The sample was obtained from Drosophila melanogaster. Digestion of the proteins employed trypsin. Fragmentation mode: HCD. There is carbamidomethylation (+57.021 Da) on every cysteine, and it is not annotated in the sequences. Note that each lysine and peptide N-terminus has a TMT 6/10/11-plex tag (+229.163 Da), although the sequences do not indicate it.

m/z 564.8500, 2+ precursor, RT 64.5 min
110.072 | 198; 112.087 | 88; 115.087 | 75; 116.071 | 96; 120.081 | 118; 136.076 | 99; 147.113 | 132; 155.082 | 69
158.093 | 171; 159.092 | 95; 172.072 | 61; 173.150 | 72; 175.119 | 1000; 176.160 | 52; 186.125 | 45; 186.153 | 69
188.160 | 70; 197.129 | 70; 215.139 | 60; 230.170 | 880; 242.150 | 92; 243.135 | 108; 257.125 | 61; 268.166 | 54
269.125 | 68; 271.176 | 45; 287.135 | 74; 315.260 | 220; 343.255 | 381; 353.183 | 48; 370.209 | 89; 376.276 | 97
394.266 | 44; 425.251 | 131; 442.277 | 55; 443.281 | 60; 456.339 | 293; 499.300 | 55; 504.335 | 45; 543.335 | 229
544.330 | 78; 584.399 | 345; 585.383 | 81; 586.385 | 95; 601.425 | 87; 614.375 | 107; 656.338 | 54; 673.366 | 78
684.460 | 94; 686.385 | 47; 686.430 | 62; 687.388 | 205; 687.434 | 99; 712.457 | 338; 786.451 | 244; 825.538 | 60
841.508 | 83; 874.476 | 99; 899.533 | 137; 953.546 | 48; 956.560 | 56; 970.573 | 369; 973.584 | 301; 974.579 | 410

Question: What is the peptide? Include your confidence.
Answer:
#1 LLQQIER (secure)

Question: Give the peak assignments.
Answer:
R-17 immonium	112.087
y1-17	158.093
y1	175.119
whole tag	230.170
y2-17	287.135
a1	315.260
b1	343.255
internal-LQQ	370.209
b2	456.339
b3	584.399
y5-17	656.338
y5	673.366
a4	684.460
b4	712.457
y6	786.451
b5	825.538

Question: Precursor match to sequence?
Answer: The theoretical m/z is 564.8506, which gives an error of -1.0 ppm.

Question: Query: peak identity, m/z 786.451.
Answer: The m/z 786.451 peak is y6, meaning the last 6 residues (LQQIER), charge 1+.

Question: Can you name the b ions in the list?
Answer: b1, b2, b3, b4 and b5.